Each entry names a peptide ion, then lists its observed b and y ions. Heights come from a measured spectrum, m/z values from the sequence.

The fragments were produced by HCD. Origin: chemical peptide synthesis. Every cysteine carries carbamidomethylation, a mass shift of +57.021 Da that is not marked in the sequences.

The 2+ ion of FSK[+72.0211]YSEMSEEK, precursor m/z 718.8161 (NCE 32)
m_z:147.113, intensity:32, assignment:y1+;
m_z:235.108, intensity:24, assignment:b2+;
m_z:276.155, intensity:30, assignment:y2+;
m_z:343.163, intensity:5, assignment:b5++;
m_z:405.198, intensity:5, assignment:y3+;
m_z:435.224, intensity:25, assignment:b3+;
m_z:492.230, intensity:39, assignment:y4+;
m_z:601.766, intensity:8, assignment:y9++;
m_z:623.271, intensity:25, assignment:y5+;
m_z:645.282, intensity:11, assignment:y10++;
m_z:752.313, intensity:19, assignment:y6+;
m_z:814.362, intensity:2, assignment:b6+;
m_z:839.345, intensity:83, assignment:y7+;
m_z:945.402, intensity:1, assignment:b7+;
m_z:1002.408, intensity:100, assignment:y8+;
m_z:1161.477, intensity:3, assignment:b9+;
m_z:1202.525, intensity:26, assignment:y9+;
m_z:1289.557, intensity:7, assignment:y10+

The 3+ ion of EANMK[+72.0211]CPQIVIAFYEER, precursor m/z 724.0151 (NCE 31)
m_z:175.119, intensity:27, assignment:y1+;
m_z:201.087, intensity:5, assignment:b2+;
m_z:304.162, intensity:8, assignment:y2+;
m_z:315.130, intensity:12, assignment:b3+;
m_z:433.204, intensity:34, assignment:y3+;
m_z:446.170, intensity:3, assignment:b4+;
m_z:596.267, intensity:10, assignment:y4+;
m_z:646.286, intensity:22, assignment:b5+;
m_z:743.336, intensity:51, assignment:y5+;
m_z:787.889, intensity:3, assignment:b13++;
m_z:814.373, intensity:100, assignment:y6+;
m_z:927.457, intensity:76, assignment:y7+;
m_z:933.942, intensity:5, assignment:b15++;
m_z:1026.526, intensity:46, assignment:y8+;
m_z:1139.609, intensity:31, assignment:y9+;
m_z:1364.721, intensity:13, assignment:y11+

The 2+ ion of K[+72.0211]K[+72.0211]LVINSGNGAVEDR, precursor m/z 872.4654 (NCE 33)
m_z:175.119, intensity:23, assignment:y1+;
m_z:290.146, intensity:12, assignment:y2+;
m_z:401.239, intensity:84, assignment:b2+;
m_z:419.188, intensity:8, assignment:y3+;
m_z:514.324, intensity:84, assignment:b3+;
m_z:518.257, intensity:6, assignment:y4+;
m_z:589.294, intensity:2, assignment:y5+;
m_z:613.392, intensity:25, assignment:b4+;
m_z:646.315, intensity:7, assignment:y6+;
m_z:726.476, intensity:3, assignment:b5+;
m_z:760.358, intensity:4, assignment:y7+;
m_z:817.380, intensity:17, assignment:y8+;
m_z:904.412, intensity:31, assignment:y9+;
m_z:1018.455, intensity:83, assignment:y10+;
m_z:1131.539, intensity:100, assignment:y11+;
m_z:1230.607, intensity:70, assignment:y12+;
m_z:1343.691, intensity:84, assignment:y13+;
m_z:1543.807, intensity:6, assignment:y14+

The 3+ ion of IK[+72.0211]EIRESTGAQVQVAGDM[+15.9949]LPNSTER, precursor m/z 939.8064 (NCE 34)
m_z:175.119, intensity:55, assignment:y1+;
m_z:314.207, intensity:25, assignment:b2+;
m_z:405.209, intensity:15, assignment:y3+;
m_z:492.241, intensity:13, assignment:y4+;
m_z:579.312, intensity:16, assignment:b10++;
m_z:606.284, intensity:10, assignment:y5+;
m_z:643.341, intensity:49, assignment:b11++;
m_z:703.337, intensity:100, assignment:y6+;
m_z:816.421, intensity:22, assignment:y7+;
m_z:928.510, intensity:13, assignment:b7+;
m_z:963.456, intensity:20, assignment:y8+;
m_z:1086.579, intensity:15, assignment:b9+;
m_z:1135.505, intensity:43, assignment:y10+;
m_z:1157.616, intensity:60, assignment:b10+;
m_z:1206.542, intensity:39, assignment:y11+;
m_z:1285.675, intensity:43, assignment:b11+;
m_z:1305.610, intensity:12, assignment:y12+;
m_z:1352.664, intensity:10, assignment:y24++;
m_z:1384.743, intensity:21, assignment:b12+;
m_z:1433.669, intensity:10, assignment:y13+;
m_z:1512.802, intensity:12, assignment:b13+

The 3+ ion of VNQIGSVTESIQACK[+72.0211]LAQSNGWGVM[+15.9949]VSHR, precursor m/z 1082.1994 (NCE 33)
m_z:175.119, intensity:30, assignment:y1+;
m_z:214.119, intensity:36, assignment:b2+;
m_z:312.178, intensity:17, assignment:y2+;
m_z:342.177, intensity:100, assignment:b3+;
m_z:399.210, intensity:22, assignment:y3+;
m_z:455.261, intensity:11, assignment:b4+;
m_z:498.278, intensity:9, assignment:y4+;
m_z:645.314, intensity:8, assignment:y5+;
m_z:698.383, intensity:4, assignment:b7+;
m_z:744.382, intensity:7, assignment:y6+;
m_z:801.404, intensity:27, assignment:y7+;
m_z:879.441, intensity:5, assignment:y15++;
m_z:987.483, intensity:11, assignment:y8+;
m_z:1044.504, intensity:20, assignment:y9+;
m_z:1158.547, intensity:27, assignment:y10+;
m_z:1327.685, intensity:27, assignment:b13+;
m_z:1487.716, intensity:11, assignment:b14+;
m_z:1687.832, intensity:5, assignment:b15+

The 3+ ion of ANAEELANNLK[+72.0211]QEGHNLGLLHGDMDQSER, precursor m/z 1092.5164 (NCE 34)
m_z:175.119, intensity:74, assignment:y1+;
m_z:186.087, intensity:93, assignment:b2+;
m_z:257.124, intensity:63, assignment:b3+;
m_z:304.162, intensity:12, assignment:y2+;
m_z:386.167, intensity:27, assignment:b4+;
m_z:391.194, intensity:12, assignment:y3+;
m_z:515.210, intensity:22, assignment:b5+;
m_z:519.252, intensity:100, assignment:y4+;
m_z:537.717, intensity:19, assignment:y9++;
m_z:628.294, intensity:15, assignment:b6+;
m_z:634.279, intensity:16, assignment:y5+;
m_z:679.312, intensity:18, assignment:y12++;
m_z:699.331, intensity:10, assignment:b7+;
m_z:765.320, intensity:62, assignment:y6+;
m_z:792.875, intensity:14, assignment:y14++;
m_z:861.405, intensity:18, assignment:y15++;
m_z:880.346, intensity:19, assignment:y7+;
m_z:889.916, intensity:16, assignment:y16++;
m_z:937.368, intensity:79, assignment:y8+;
m_z:954.437, intensity:12, assignment:y17++;
m_z:1074.427, intensity:77, assignment:y9+;
m_z:1118.524, intensity:18, assignment:y19++;
m_z:1175.066, intensity:18, assignment:y20++;
m_z:1187.511, intensity:45, assignment:y10+;
m_z:1289.109, intensity:23, assignment:y22++;
m_z:1324.628, intensity:28, assignment:y23++;
m_z:1357.616, intensity:48, assignment:y12+;
m_z:1470.701, intensity:14, assignment:y13+;
m_z:1584.744, intensity:25, assignment:y14+

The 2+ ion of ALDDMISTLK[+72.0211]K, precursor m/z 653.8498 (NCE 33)
m_z:147.113, intensity:18, assignment:y1+;
m_z:185.128, intensity:48, assignment:b2+;
m_z:300.155, intensity:15, assignment:b3+;
m_z:347.229, intensity:60, assignment:y2+;
m_z:415.182, intensity:22, assignment:b4+;
m_z:460.313, intensity:23, assignment:y3+;
m_z:546.223, intensity:12, assignment:b5+;
m_z:561.361, intensity:23, assignment:y4+;
m_z:648.393, intensity:100, assignment:y5+;
m_z:659.307, intensity:2, assignment:b6+;
m_z:761.477, intensity:61, assignment:y6+;
m_z:892.517, intensity:26, assignment:y7+;
m_z:1007.544, intensity:30, assignment:y8+;
m_z:1122.571, intensity:86, assignment:y9+;
m_z:1235.655, intensity:2, assignment:y10+

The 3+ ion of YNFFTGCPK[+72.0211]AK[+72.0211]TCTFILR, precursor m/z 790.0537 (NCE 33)
m_z:175.119, intensity:46, assignment:y1+;
m_z:278.114, intensity:100, assignment:b2+;
m_z:288.203, intensity:28, assignment:y2+;
m_z:401.287, intensity:21, assignment:y3+;
m_z:425.182, intensity:40, assignment:b3+;
m_z:548.355, intensity:31, assignment:y4+;
m_z:572.250, intensity:5, assignment:b4+;
m_z:649.403, intensity:32, assignment:y5+;
m_z:673.298, intensity:5, assignment:b5+;
m_z:730.320, intensity:7, assignment:b6+

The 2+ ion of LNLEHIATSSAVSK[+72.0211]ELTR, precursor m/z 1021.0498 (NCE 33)
m_z:175.119, intensity:10, assignment:y1+;
m_z:228.134, intensity:32, assignment:b2+;
m_z:276.167, intensity:3, assignment:y2+;
m_z:341.218, intensity:11, assignment:b3+;
m_z:389.251, intensity:7, assignment:y3+;
m_z:470.261, intensity:6, assignment:b4+;
m_z:518.293, intensity:4, assignment:y4+;
m_z:607.320, intensity:42, assignment:b5+;
m_z:718.409, intensity:3, assignment:y5+;
m_z:720.404, intensity:18, assignment:b6+;
m_z:786.423, intensity:5, assignment:y14++;
m_z:791.441, intensity:8, assignment:b7+;
m_z:805.441, intensity:9, assignment:y6+;
m_z:904.510, intensity:5, assignment:y7+;
m_z:975.547, intensity:7, assignment:y8+;
m_z:1062.579, intensity:12, assignment:y9+;
m_z:1149.611, intensity:23, assignment:y10+;
m_z:1236.658, intensity:2, assignment:b12+;
m_z:1250.659, intensity:36, assignment:y11+;
m_z:1321.696, intensity:100, assignment:y12+;
m_z:1323.690, intensity:19, assignment:b13+;
m_z:1434.780, intensity:35, assignment:y13+;
m_z:1571.839, intensity:14, assignment:y14+;
m_z:1700.881, intensity:5, assignment:y15+

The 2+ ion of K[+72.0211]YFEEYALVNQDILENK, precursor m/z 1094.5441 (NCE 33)
m_z:147.113, intensity:100, assignment:y1+;
m_z:261.156, intensity:19, assignment:y2+;
m_z:364.187, intensity:45, assignment:b2+;
m_z:390.198, intensity:17, assignment:y3+;
m_z:503.282, intensity:31, assignment:y4+;
m_z:511.255, intensity:26, assignment:b3+;
m_z:973.495, intensity:44, assignment:y8+;
m_z:1072.563, intensity:26, assignment:y9+;
m_z:1185.647, intensity:27, assignment:y10+;
m_z:1256.684, intensity:15, assignment:y11+;
m_z:1419.748, intensity:15, assignment:y12+

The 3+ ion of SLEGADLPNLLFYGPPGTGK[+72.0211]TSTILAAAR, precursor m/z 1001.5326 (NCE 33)
m_z:175.119, intensity:29, assignment:y1+;
m_z:201.123, intensity:24, assignment:b2+;
m_z:246.156, intensity:8, assignment:y2+;
m_z:317.193, intensity:8, assignment:y3+;
m_z:330.166, intensity:8, assignment:b3+;
m_z:388.230, intensity:8, assignment:y4+;
m_z:458.225, intensity:7, assignment:b5+;
m_z:501.314, intensity:15, assignment:y5+;
m_z:708.396, intensity:18, assignment:y14++;
m_z:715.446, intensity:8, assignment:y7+;
m_z:756.923, intensity:100, assignment:y15++;
m_z:785.433, intensity:25, assignment:y16++;
m_z:802.478, intensity:24, assignment:y8+;
m_z:897.431, intensity:8, assignment:b9+;
m_z:903.526, intensity:31, assignment:y9+;
m_z:1010.515, intensity:11, assignment:b10+;
m_z:1160.663, intensity:27, assignment:y11+;
m_z:1251.642, intensity:11, assignment:b24++;
m_z:1261.711, intensity:16, assignment:y12+;
m_z:1318.733, intensity:20, assignment:y13+;
m_z:1415.785, intensity:68, assignment:y14+;
m_z:1512.838, intensity:25, assignment:y15+;
m_z:1569.859, intensity:21, assignment:y16+